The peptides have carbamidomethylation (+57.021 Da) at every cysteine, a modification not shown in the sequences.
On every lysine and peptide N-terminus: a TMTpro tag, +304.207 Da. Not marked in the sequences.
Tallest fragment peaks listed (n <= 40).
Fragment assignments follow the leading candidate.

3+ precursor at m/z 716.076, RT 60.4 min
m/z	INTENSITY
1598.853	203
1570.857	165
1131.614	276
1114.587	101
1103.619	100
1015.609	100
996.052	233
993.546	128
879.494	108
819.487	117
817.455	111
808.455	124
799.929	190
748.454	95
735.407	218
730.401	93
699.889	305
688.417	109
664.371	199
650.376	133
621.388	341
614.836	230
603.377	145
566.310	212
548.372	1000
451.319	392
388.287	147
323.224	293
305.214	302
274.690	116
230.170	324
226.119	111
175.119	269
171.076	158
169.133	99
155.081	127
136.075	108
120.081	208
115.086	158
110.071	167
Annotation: 274.690 y2^2, 305.214 intact tag, 451.319 y1, 548.372 y2, 566.310 b7^2, 614.836 b8^2, 664.371 b9^2, 688.417 b3-NH3, 699.889 b10^2, 735.407 b11^2, 748.454 y4, 799.929 b12^2, 817.455 b4-NH3, 819.487 y5, 1015.609 y7, 1103.619 a7, 1114.587 b7-NH3, 1131.614 b7, 1570.857 a12, 1598.853 b12
Putative IDs:
#1 MLREPAEPVAAEPK [confident]
Formula: C83[13C]14H162N20[15N]4O27S
Share of listed intensity explained: 57%
Bonds covered: 7 of 13
Protein match: PDZ and LIM domain protein 4 (PDLIM4, P50479)
Residues: 193-206
Taxon: Homo sapiens
Neutral mass: 2145.206 Da
Order not fixed by the main ion series: M1-E7

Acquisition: This sample is of Homo sapiens origin. Proteins were subjected to digestion with trypsin. Instrument used: Orbitrap Exploris 480. Fragmentation used: HCD.